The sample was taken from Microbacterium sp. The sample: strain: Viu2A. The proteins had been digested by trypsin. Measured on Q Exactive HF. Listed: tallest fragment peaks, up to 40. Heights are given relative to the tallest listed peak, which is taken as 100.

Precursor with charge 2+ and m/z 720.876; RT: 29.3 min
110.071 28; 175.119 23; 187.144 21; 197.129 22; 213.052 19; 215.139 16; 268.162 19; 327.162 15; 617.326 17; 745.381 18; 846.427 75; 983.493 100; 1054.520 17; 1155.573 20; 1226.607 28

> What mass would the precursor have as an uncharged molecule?
Result 1439.737 Da; calc: (m/z − 1.00728) × 2.

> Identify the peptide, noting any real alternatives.
ITATAHTQIEAER, 99%

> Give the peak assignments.
110.071 -> imm. H, 175.119 -> y1, 187.144 -> a2, 197.129 -> b2-18, 215.139 -> b2, 268.162 -> b3-18, 617.326 -> y5, 745.381 -> y6, 846.427 -> y7, 983.493 -> y8, 1054.520 -> y9, 1155.573 -> y10, 1226.607 -> y11

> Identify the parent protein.
F0F1 ATP synthase subunit B (NMQ05_10740, A0ACD4B1V9, Microbacterium maritypicum), residues 120 to 132.